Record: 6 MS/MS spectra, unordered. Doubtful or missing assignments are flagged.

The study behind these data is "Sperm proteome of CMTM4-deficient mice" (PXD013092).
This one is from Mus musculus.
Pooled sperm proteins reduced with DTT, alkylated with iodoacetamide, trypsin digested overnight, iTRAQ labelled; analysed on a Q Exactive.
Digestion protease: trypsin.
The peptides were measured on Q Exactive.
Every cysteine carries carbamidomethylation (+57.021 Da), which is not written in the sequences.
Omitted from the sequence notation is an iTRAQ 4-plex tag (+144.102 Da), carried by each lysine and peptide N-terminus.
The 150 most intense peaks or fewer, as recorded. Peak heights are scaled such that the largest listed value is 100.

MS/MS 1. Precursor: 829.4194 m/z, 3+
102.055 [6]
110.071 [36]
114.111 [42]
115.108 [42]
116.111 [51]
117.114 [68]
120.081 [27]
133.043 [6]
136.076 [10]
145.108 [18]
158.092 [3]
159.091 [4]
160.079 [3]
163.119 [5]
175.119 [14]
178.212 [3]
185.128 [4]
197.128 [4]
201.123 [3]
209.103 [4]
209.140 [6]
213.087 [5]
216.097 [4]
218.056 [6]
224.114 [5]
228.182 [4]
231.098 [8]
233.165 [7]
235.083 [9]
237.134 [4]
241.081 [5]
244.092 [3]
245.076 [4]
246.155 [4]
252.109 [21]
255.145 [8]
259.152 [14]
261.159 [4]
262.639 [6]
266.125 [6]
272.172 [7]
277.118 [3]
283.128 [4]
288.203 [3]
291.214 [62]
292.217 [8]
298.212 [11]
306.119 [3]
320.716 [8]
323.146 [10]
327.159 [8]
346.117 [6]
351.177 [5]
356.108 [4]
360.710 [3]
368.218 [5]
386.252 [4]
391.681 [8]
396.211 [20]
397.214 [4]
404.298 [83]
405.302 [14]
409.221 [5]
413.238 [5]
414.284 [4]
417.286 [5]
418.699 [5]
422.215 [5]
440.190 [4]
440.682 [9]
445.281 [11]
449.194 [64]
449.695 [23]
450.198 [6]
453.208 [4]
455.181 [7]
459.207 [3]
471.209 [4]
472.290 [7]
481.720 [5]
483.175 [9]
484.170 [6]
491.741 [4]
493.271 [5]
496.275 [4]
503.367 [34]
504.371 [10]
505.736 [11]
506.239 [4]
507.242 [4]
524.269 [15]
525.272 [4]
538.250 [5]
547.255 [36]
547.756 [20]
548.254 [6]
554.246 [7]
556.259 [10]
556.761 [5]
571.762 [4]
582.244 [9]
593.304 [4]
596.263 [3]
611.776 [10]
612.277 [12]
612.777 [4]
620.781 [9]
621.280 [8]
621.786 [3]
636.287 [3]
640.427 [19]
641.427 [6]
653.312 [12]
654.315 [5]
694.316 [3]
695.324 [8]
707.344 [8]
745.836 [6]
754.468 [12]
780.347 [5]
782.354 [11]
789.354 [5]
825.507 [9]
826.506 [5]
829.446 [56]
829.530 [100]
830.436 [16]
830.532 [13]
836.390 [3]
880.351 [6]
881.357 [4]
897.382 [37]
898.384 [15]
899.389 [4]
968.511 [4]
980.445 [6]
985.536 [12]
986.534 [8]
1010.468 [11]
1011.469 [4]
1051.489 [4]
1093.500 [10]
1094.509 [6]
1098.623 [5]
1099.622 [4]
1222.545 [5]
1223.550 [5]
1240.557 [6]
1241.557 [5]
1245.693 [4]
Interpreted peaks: 291.21 y1, 404.30 y2, 503.37 y3, 640.43 y4, 320.72 y4++, 754.47 y5, 825.51 y6, 985.54 y7, 493.27 y7++, 1098.62 y8, 1245.69 y9, 259.15 b1, 396.21 b2, 524.27 b3, 262.64 b3++, 653.31 b4, 327.16 b4++, 782.35 b5, 391.68 b5++, 897.38 b6, 449.19 b6++, 1010.47 b7, 505.74 b7++, 556.26 b8++, 1240.56 b9, 620.78 b9++, 694.32 b10++, 968.51 y7-NH3, 636.29 b4-NH3, 880.35 b6-NH3, 440.19 b6-H2O++, 440.68 b6-NH3++, 1093.50 b8-H2O, 547.26 b8-H2O++, 1222.55 b9-H2O, 611.78 b9-H2O++, 368.22 a2, 496.28 a3, 209.14 internal HV-CO, 213.09 internal TE-H2O, 224.11 internal NH-CO, 231.10 internal TE, 233.17 internal FL-CO, 237.13 internal HV, 245.08 internal ED, 252.11 internal NH, 261.16 internal FL, 266.13 internal HQ, 277.12 internal EF, 323.15 internal ANH, 346.12 internal CAN, 351.18 internal NHV, 422.22 internal ANHV, 459.21 internal EDLT, 483.18 internal CANH, 102.06 immonium E, 110.07 immonium H, 120.08 immonium F, 133.04 immonium C(cam), 145.11 intact tag, 114.11 reporter ion, 115.11 reporter ion, 116.11 reporter ion, 117.11 reporter ion, 292.22 y1 M+1, 397.21 b2 M+1, 405.30 y2 M+1, 449.70 b6++ M+1, 450.20 b6++ M+2, 504.37 y3 M+1, 506.24 b7++ M+1, 525.27 b3 M+1, 547.76 b8-H2O++ M+1, 548.25 b8-H2O++ M+2, 556.76 b8++ M+1, 612.28 b9-H2O++ M+1, 612.78 b9-H2O++ M+2, 621.28 b9++ M+1, 621.79 b9++ M+2, 641.43 y4 M+1, 654.32 b4 M+1, 826.51 y6 M+1, 881.36 b6-NH3 M+1, 898.38 b6 M+1, 899.39 b6 M+2, 986.53 y7 M+1, 1011.47 b7 M+1, 1094.51 b8-H2O M+1, 1099.62 y8 M+1, 1223.55 b9-H2O M+1, 1241.56 b9 M+1
Sequences that fit:
- NHQEEDLTEFLCANHVLK via the M+1 peak (confident, 99%)
Theoretical neutral mass: 2484.2311 Da | Cleavages seen: 17 of 17 | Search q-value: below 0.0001 | Species: Mus musculus

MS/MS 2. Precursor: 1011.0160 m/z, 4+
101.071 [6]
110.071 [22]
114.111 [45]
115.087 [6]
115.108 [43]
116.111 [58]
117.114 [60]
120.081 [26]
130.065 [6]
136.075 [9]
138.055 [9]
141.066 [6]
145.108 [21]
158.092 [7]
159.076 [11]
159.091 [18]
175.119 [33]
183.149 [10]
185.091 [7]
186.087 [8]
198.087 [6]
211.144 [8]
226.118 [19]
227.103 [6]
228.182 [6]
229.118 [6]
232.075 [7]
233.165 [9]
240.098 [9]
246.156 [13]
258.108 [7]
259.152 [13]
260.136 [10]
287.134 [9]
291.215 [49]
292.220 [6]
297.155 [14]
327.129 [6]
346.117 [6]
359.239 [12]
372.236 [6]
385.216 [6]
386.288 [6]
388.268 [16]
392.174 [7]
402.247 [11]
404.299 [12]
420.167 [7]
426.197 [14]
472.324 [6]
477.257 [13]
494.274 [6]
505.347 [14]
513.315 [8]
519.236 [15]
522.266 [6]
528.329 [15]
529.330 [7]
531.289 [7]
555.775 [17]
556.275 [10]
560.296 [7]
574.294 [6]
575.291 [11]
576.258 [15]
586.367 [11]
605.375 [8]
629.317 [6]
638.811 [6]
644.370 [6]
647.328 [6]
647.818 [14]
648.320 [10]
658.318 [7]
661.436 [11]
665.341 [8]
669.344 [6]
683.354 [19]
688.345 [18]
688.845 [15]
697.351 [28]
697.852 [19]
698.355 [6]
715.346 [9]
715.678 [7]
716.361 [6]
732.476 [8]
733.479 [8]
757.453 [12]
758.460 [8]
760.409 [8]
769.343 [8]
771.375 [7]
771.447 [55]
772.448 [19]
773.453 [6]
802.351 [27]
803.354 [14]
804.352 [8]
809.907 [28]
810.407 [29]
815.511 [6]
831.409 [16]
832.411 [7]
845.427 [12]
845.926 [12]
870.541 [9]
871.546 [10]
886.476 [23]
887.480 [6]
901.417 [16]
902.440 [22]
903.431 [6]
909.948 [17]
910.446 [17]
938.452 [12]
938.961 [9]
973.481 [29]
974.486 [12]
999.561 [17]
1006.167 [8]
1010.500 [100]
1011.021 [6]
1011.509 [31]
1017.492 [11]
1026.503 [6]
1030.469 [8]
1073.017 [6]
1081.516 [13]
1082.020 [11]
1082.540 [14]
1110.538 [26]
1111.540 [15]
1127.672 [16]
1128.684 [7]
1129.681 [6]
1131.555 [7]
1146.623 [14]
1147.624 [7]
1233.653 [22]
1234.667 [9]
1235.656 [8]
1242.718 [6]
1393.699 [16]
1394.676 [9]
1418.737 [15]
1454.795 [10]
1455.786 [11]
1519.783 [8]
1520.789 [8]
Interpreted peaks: 175.12 y1, 246.16 y2, 359.24 y3, 472.32 y4, 586.37 y5, 771.45 y7, 886.48 y8, 999.56 y9, 1146.62 y10, 1233.65 y11, 1418.74 y13, 1519.78 y14, 575.29 b5, 831.41 b7, 902.44 b8, 973.48 b9, 1110.54 b10, 555.78 b10++, 647.82 b12++, 1393.70 b13, 697.35 b13++, 809.91 b15++, 845.43 b16++, 909.95 b17++, 938.45 b18++, 1017.49 b20++, 1081.52 b21++, 158.09 y1-NH3, 638.81 b12-H2O++, 688.35 b13-H2O++, 1073.02 b21-NH3++, 1082.54 a10, 141.07 internal GT-H2O, 159.08 internal GT, 185.09 internal PS, 186.09 internal GQ, 226.12 internal PQ, 229.12 internal LN(deam), 240.10 internal AEG-H2O, 258.11 internal AEG, 287.13 internal TGQ, 297.16 internal PQA, 426.20 internal PQAE, 101.07 immonium Q, 110.07 immonium H, 120.08 immonium F, 145.11 intact tag, 114.11 reporter ion, 115.11 reporter ion, 116.11 reporter ion, 117.11 reporter ion, 556.28 b10++ M+1, 648.32 b12++ M+1, 688.85 b13-H2O++ M+1, 697.85 b13++ M+1, 698.36 b13++ M+2, 772.45 y7 M+1, 773.45 y7 M+2, 810.41 b15++ M+1, 832.41 b7 M+1, 845.93 b16++ M+1, 887.48 y8 M+1, 910.45 b17++ M+1, 938.96 b18++ M+1, 974.49 b9 M+1, 1082.02 b21++ M+1, 1111.54 b10 M+1, 1147.62 y10 M+1, 1234.67 y11 M+1, 1520.79 y14 M+1
Sequences that fit:
- AGSTNQQAAHPSVPQAEGTGQVFLTGQSFLN(deam)GQNLLAR via the M+1 peak (fairly confident, 90%)
Theoretical neutral mass: 4039.0270 Da | Cleavages seen: 25 of 37 | Species: Mus musculus

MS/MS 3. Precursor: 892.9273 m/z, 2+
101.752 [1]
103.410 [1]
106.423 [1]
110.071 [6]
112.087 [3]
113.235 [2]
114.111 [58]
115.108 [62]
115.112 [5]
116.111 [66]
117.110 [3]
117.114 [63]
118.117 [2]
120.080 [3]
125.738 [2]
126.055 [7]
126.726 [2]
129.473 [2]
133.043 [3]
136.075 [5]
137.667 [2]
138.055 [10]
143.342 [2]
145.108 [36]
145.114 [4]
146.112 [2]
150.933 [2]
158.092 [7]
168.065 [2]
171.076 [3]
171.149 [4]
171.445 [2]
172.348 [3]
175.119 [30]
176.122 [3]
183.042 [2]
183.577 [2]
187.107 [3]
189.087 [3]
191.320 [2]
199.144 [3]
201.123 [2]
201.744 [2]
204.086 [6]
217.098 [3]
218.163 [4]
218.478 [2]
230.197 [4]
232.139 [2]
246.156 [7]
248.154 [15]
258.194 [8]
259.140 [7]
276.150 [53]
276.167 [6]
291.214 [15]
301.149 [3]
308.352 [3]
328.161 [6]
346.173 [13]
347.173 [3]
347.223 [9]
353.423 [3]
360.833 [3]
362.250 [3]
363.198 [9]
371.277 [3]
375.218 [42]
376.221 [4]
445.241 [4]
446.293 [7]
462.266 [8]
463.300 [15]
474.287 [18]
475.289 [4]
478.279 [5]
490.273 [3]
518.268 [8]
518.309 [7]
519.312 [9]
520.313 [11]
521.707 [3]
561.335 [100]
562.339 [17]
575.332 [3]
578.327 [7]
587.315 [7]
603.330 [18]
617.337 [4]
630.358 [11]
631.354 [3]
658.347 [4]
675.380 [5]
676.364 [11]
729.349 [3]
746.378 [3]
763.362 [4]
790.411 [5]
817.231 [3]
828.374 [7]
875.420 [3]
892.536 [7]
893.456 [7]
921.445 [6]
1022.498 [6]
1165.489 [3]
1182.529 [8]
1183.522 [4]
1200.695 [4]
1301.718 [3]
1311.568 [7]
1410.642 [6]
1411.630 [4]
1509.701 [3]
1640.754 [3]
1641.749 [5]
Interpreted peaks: 175.12 y1, 276.17 y2, 363.20 y3, 462.27 y4, 561.34 y5, 676.36 y6, 790.41 y7, 921.45 y8, 1022.50 y9, 1182.53 y10, 1311.57 y11, 1410.64 y12, 276.15 b1, 375.22 b2, 474.29 b3, 603.33 b4, 763.36 b5, 1509.70 b12, 158.09 y1-NH3, 259.14 y2-NH3, 346.17 y3-NH3, 445.24 y4-NH3, 658.35 y6-H2O, 1165.49 y10-NH3, 248.15 a1, 347.22 a2, 446.29 a3, 575.33 a4, 171.08 internal ST-H2O, 171.15 internal VV-CO, 187.11 internal VS, 189.09 internal ST, 199.14 internal VV, 112.09 immonium R-NH3, 133.04 immonium C(cam), 145.11 intact tag, 114.11 reporter ion, 115.11 reporter ion, 115.11 reporter ion, 116.11 reporter ion, 117.11 reporter ion, 117.11 reporter ion, 118.12 reporter ion M+1, 146.11 intact tag M+1, 176.12 y1 M+1, 347.17 y3-NH3 M+1, 376.22 b2 M+1, 475.29 b3 M+1, 562.34 y5 M+1, 1183.52 y10 M+1
Sequences that fit:
- MVVECTMNN(deam)VVSTR (leaning, 70%)
- MVVECTMN(deam)NVVSTR (doubtful, 25%)
Positional isomers that this scan does not fully resolve.
Species: Mus musculus

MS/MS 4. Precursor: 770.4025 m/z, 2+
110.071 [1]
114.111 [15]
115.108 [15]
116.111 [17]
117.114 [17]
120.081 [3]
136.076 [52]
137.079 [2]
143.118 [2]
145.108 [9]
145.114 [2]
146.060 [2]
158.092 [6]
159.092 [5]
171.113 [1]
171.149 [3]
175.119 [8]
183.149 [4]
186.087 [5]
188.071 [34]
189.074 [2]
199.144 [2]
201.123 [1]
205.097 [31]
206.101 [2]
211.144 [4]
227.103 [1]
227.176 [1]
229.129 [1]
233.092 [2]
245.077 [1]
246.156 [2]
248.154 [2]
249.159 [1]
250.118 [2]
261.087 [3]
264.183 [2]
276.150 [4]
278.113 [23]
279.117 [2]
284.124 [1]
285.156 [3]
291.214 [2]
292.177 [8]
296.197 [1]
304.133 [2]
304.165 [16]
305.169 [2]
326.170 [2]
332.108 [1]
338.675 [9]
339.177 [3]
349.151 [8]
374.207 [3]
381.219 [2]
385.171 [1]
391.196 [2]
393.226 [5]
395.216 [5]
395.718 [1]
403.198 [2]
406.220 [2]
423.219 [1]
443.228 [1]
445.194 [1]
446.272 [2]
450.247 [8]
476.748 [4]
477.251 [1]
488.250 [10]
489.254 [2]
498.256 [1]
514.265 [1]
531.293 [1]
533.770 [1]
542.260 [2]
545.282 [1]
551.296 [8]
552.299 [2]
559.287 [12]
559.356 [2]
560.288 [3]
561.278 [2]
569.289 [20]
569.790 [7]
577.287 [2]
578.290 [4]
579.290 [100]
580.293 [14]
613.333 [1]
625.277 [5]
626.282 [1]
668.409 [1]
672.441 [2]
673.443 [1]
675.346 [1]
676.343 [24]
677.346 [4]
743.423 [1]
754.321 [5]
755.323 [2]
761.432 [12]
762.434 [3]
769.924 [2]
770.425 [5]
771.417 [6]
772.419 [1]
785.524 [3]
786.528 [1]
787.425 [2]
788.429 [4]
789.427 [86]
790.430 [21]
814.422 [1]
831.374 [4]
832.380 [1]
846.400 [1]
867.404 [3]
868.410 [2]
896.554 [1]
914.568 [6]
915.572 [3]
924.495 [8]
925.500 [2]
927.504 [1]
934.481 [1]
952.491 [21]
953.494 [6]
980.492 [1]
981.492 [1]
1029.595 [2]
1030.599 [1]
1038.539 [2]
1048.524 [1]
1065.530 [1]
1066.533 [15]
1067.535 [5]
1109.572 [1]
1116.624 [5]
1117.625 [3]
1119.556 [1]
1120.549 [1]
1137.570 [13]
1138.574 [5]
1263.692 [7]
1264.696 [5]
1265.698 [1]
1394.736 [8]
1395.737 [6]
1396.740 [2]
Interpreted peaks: 205.10 y1, 304.17 y2, 292.18 b1, 393.23 b2, 450.25 b3, 579.29 b4, 676.34 b5, 789.43 b6, 952.49 b7, 1066.53 b8, 1137.57 b9, 561.28 b4-H2O, 934.48 b7-H2O, 1048.52 b8-H2O, 1119.56 b9-H2O, 264.18 a1, 551.30 a4, 761.43 a6, 924.50 a7, 1038.54 a8, 1109.57 a9, 143.12 internal AV-CO, 158.09 internal NA-CO, 171.11 internal AV, 171.15 internal VV-CO, 183.15 internal PL-CO, 186.09 internal NA, 199.14 internal VV, 211.14 internal PL, 227.10 internal EP, 250.12 internal YN-CO, 278.11 internal YN, 284.12 internal GEP, 285.16 internal NAV, 349.15 internal YNA, 374.21 internal PLY, 385.17 internal TGEP, 391.20 internal LYN, 488.25 internal PLYN, 559.29 internal PLYNA, 120.08 immonium F, 136.08 immonium Y, 159.09 immonium W, 145.11 intact tag, 114.11 reporter ion, 115.11 reporter ion, 116.11 reporter ion, 117.11 reporter ion, 137.08 immonium Y M+1, 206.10 y1 M+1, 279.12 internal YN M+1, 305.17 y2 M+1, 489.25 internal PLYN M+1, 552.30 a4 M+1, 560.29 internal PLYNA M+1, 580.29 b4 M+1, 677.35 b5 M+1, 762.43 a6 M+1, 790.43 b6 M+1, 925.50 a7 M+1, 953.49 b7 M+1, 1067.54 b8 M+1, 1138.57 b9 M+1
Sequences that fit:
- FTGEPLYNAVVW (confident, 99%)
Theoretical neutral mass: 1538.7891 Da | Cleavages seen: 11 of 11 | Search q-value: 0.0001 | Species: Mus musculus

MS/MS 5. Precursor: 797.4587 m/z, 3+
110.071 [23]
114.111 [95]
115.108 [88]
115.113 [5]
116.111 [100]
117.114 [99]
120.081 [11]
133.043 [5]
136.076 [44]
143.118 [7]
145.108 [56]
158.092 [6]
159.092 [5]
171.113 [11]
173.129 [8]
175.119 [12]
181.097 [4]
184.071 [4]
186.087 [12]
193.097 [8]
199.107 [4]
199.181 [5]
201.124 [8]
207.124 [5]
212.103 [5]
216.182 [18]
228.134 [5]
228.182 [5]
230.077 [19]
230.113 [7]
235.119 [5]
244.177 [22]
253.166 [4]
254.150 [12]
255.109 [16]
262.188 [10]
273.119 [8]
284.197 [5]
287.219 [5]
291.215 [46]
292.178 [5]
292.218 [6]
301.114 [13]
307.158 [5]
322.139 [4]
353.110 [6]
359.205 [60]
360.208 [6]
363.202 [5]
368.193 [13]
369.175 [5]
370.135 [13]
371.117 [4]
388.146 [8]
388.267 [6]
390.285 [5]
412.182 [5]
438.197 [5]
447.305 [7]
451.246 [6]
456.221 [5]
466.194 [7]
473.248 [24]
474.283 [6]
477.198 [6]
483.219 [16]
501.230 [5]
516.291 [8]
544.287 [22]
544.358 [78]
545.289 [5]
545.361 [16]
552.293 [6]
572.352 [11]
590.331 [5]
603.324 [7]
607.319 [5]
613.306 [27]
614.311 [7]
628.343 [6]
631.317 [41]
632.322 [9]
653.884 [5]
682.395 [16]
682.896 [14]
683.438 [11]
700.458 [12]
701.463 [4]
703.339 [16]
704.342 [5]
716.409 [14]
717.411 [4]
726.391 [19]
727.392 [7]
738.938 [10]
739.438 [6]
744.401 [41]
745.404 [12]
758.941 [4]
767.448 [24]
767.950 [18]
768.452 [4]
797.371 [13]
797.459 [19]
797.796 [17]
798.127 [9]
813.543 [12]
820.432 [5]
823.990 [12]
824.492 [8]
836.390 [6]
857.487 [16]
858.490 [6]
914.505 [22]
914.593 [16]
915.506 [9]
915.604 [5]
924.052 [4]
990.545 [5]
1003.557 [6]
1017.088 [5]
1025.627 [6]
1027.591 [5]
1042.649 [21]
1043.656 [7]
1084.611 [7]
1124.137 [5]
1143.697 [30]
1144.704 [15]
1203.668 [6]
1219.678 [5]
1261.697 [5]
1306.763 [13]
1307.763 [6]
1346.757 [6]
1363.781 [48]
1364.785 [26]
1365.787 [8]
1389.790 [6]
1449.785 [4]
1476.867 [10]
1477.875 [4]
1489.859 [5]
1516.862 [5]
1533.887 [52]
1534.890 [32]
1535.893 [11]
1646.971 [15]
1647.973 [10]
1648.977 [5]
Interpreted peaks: 291.22 y1, 390.29 y2, 447.31 y3, 544.36 y4, 700.46 y5, 813.54 y6, 914.59 y7, 1042.65 y8, 1143.70 y9, 572.35 y9++, 1306.76 y10, 653.88 y10++, 1363.78 y11, 682.40 y11++, 1476.87 y12, 738.94 y12++, 1533.89 y13, 767.45 y13++, 1646.97 y14, 823.99 y14++, 924.05 y16++, 244.18 b1, 359.21 b2, 473.25 b3, 544.29 b4, 631.32 b5, 744.40 b6, 857.49 b7, 914.51 b8, 1027.59 b9, 1084.61 b10, 683.44 y5-NH3, 1025.63 y8-NH3, 1346.76 y11-NH3, 1516.86 y13-NH3, 758.94 y13-NH3++, 456.22 b3-NH3, 613.31 b5-H2O, 726.39 b6-H2O, 216.18 a1, 516.29 a4, 603.32 a5, 716.41 a6, 797.46 precursor+++, 143.12 internal IG-CO, 158.09 internal NA-CO, 171.11 internal IG, 173.13 internal SL-CO, 186.09 internal NA, 201.12 internal SL, 212.10 internal TQ-H2O, 228.13 internal GLG, 230.08 internal N(deam)N, 230.11 internal TQ, 254.15 internal PGV, 255.11 internal NAS-H2O, 273.12 internal NAS, 284.20 internal LIG, 301.11 internal N(deam)NA, 322.14 internal GYT, 388.15 internal N(deam)NAS, 136.08 immonium Y, 145.11 intact tag, 114.11 reporter ion, 115.11 reporter ion, 115.11 reporter ion, 116.11 reporter ion, 117.11 reporter ion, 292.22 y1 M+1, 360.21 b2 M+1, 545.29 b4 M+1, 545.36 y4 M+1, 614.31 b5-H2O M+1, 632.32 b5 M+1, 682.90 y11++ M+1, 701.46 y5 M+1, 717.41 a6 M+1, 727.39 b6-H2O M+1, 739.44 y12++ M+1, 745.40 b6 M+1, 767.95 y13++ M+1, 768.45 y13++ M+2, 797.80 precursor+++ M+1, 798.13 precursor+++ M+2, 824.49 y14++ M+1, 858.49 b7 M+1, 915.51 b8 M+1, 915.60 y7 M+1, 1043.66 y8 M+1, 1144.70 y9 M+1, 1307.76 y10 M+1, 1364.79 y11 M+1, 1365.79 y11 M+2, 1477.88 y12 M+1, 1534.89 y13 M+1, 1535.89 y13 M+2, 1647.97 y14 M+1, 1648.98 y14 M+2
Sequences that fit:
- VN(deam)NASLIGLGYTQTLRPGVK (fairly confident, 95%)
Theoretical neutral mass: 2389.3573 Da | Cleavages seen: 19 of 19 | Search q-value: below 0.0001 | Species: Mus musculus

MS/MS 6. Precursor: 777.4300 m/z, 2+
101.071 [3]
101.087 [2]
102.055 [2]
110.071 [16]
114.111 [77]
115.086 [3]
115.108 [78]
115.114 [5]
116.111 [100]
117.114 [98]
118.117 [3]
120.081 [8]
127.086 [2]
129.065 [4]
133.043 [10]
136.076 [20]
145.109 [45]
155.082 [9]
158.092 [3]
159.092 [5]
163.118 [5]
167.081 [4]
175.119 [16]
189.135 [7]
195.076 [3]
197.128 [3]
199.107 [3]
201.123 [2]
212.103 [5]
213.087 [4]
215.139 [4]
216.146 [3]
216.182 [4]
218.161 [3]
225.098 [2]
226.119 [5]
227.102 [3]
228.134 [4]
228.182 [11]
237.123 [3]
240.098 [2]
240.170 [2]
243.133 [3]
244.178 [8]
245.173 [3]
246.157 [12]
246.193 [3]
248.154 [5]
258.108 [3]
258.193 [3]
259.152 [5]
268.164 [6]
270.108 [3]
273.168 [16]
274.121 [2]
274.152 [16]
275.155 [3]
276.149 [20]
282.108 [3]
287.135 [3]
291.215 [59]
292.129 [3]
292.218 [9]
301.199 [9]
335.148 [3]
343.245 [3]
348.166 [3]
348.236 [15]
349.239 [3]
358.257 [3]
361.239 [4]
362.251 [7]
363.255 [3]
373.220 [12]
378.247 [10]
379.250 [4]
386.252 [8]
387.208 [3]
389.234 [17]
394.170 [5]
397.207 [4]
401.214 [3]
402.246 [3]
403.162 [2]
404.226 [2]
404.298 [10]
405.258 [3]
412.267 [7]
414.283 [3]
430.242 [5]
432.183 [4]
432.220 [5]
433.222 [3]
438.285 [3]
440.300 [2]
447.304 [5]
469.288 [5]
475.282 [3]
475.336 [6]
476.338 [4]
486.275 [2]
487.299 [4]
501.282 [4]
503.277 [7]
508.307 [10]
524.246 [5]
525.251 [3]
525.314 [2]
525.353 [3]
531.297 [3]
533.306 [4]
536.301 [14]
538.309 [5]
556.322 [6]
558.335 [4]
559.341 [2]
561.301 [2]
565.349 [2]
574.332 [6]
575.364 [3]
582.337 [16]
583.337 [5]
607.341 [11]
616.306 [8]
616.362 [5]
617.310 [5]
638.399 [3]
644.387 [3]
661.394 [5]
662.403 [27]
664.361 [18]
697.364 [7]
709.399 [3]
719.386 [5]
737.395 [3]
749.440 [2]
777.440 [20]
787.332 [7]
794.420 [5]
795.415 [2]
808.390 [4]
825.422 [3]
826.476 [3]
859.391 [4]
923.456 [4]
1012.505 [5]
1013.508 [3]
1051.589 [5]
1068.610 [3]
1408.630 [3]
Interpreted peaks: 291.22 y1, 438.29 y2, 525.31 y3, 582.34 y4, 697.36 y5, 825.42 y6, 1051.59 y8, 244.18 b1, 343.25 b2, 503.28 b3, 616.36 b4, 808.39 y6-NH3, 216.18 a1, 475.28 a3, 101.07 immonium Q, 120.08 immonium F, 133.04 immonium C(cam), 145.11 intact tag, 114.11 reporter ion, 115.11 reporter ion, 115.11 reporter ion, 116.11 reporter ion, 117.11 reporter ion, 118.12 reporter ion M+1, 292.22 y1 M+1, 583.34 y4 M+1
Sequences that fit:
- VVCLIQN(deam)GSFK (confident, 99%)
Theoretical neutral mass: 1552.8527 Da | Cleavages seen: 10 of 10 | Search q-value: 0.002 | Species: Mus musculus